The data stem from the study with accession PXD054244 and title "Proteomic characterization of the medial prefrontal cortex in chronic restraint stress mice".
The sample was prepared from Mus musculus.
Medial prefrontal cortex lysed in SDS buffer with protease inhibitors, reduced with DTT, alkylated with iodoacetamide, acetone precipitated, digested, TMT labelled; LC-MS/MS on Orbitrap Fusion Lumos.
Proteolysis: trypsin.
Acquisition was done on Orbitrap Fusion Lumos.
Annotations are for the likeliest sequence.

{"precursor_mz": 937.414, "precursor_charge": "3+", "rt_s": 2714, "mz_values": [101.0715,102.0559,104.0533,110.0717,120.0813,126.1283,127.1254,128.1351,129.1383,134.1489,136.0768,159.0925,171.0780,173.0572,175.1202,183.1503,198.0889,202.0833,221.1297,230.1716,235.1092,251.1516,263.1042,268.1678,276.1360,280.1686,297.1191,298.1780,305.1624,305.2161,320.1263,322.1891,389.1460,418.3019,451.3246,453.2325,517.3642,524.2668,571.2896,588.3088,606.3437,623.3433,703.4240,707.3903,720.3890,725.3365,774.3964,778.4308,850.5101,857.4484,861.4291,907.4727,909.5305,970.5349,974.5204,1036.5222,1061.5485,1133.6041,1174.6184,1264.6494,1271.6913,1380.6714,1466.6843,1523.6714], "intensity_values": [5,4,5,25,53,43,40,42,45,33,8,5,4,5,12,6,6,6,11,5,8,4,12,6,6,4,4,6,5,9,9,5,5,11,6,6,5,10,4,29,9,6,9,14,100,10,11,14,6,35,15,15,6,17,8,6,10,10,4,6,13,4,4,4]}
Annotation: 175.1202 [y1 +R]; 322.1891 [y2 +F]; 453.2325 [y3 +M]; 524.2668 [y4 +A]; 623.3433 [y5 +V]; 720.3890 [y6 +P]; 857.4484 [y7 +H]; 970.5349 [y8 +L]; 1133.6041 [y9 +Y]; 1264.6494 [y10 +M]; 1466.6843 [y12 +SD]; 263.1042 [b2 +FD]; 320.1263 [b3 +G]; 305.1624 [y2-NH3]; 725.3365 [y12-NH3²⁺]; 389.1460 [b4-H2O]; 235.1092 [a2]; 173.0572 [int. DG]; 202.0833 [int. SN]; 251.1516 [int. LH]; 268.1678 [int. PVA]; 276.1360 [int. FQ]; 101.0715 [Imm-Q]; 102.0559 [Imm-E]; 104.0533 [Imm-M]; 110.0717 [Imm-H]; 120.0813 [Imm-F]; 136.0768 [Imm-Y]
Peptide candidates:
* FDGSSTFQSEGSNSDMYLHPVAMFR | confident, 99%
Modifications: none
Molecular formula: C122H176N32O41S2
Bonds covered: 13 of 24
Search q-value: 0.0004
Source protein: Glutamine synthetase (Glul, P15105)
Protein positions: 62-86
Organism: Mus musculus
Specificity: one end was not made by the enzyme
Order taken from the database: F1-D2, S4-N13, S14-D15